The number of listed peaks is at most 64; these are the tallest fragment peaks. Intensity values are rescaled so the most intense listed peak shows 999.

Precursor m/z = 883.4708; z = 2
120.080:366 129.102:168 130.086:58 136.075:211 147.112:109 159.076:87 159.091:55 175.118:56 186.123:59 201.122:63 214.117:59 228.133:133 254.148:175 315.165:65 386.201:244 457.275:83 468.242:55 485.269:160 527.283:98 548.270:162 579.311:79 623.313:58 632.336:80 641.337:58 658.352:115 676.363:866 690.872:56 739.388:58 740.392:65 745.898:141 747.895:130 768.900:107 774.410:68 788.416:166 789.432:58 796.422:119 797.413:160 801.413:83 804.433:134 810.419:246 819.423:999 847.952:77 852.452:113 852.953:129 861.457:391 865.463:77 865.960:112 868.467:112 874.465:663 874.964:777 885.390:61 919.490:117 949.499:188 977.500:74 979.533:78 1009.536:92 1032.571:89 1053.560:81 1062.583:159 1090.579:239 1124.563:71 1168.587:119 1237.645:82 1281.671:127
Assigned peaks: no assignments
Proposed peptide: unassigned

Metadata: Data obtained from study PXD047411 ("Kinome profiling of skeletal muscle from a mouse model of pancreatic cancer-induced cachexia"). The sample comes from Mus musculus. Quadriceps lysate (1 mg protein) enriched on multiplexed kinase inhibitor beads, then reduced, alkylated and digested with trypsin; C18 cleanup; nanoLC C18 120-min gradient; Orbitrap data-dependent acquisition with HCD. Experimental condition: strain: C57BL/6J; material: quadriceps muscle; extract: multiplexed kinase inhibitor bead enrichment. Digestion: trypsin. Fragmentation by HCD; spectra measured on Q Exactive HF.